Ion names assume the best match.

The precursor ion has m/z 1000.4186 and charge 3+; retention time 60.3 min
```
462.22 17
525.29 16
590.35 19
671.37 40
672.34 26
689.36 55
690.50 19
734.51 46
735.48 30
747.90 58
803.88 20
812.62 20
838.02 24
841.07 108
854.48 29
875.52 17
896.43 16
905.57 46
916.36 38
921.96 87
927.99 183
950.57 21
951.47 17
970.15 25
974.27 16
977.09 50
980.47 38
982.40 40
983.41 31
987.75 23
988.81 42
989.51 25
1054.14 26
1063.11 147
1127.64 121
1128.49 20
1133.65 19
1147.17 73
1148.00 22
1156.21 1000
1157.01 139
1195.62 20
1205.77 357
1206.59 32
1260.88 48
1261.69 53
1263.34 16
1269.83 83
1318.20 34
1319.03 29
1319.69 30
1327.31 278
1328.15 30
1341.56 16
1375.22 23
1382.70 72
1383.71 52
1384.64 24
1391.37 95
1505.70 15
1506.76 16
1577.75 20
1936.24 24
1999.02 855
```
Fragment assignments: y7 = 734.51 | y9 +TD = 950.57 | y14++ = 747.90 | y15++ +E = 812.62 | y16++ +G = 841.07 | y17++ +E = 905.57 | y18++ +E = 970.15 | y20++ +EG = 1063.11 | y21++ +E = 1127.64 | y22++ +G = 1156.21 | y24++ +QV = 1269.83 | y25++ +D = 1327.31 | y26++ +Q = 1391.37 | y26+++ = 927.99 | y27+++ +F = 977.09 | b4 = 462.22 | b6 +QV = 689.36 | b14 = 1505.70 | y19-H2O++ = 989.51 | y20-H2O++ = 1054.14 | y22-H2O++ = 1147.17 | y25-H2O++ = 1318.20 | y26-H2O+++ = 921.96 | b6-H2O = 671.37 | y23++ or b23++ = 1205.77 | b6 isotope = 690.50 | b14 isotope = 1506.76
Peptide call: AFQDQVGEEGEEGEGSRDETDSGNIESK
P(correct): 90%
Formula: C119H183N35O56; Calculated monoisotopic mass: 2998.2548 Da; Precursor error: -6.9 ppm; Intensity explained: 61%; From protein: SH3 domain-containing protein (A0A8W8I9T0); Protein positions: 1336-1363; Organism: Magallana gigas; Precursor neutral mass: 2998.234 Da

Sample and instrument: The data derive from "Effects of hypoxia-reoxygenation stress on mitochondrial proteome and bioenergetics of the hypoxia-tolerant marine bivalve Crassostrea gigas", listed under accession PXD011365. Organism: Magallana gigas. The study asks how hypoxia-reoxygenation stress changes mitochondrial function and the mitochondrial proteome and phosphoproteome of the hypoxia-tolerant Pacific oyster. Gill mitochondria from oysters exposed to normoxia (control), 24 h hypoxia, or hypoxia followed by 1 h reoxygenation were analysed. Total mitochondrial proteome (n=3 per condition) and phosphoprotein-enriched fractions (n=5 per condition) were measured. The sample: material: gill mitochondria; extract: phosphoprotein-enriched mitochondrial proteins. Proteins were subjected to digestion with trypsin. The peptide ions were fragmented by CID. Fragments were measured at unit resolution, so match them within 0.5 m/z.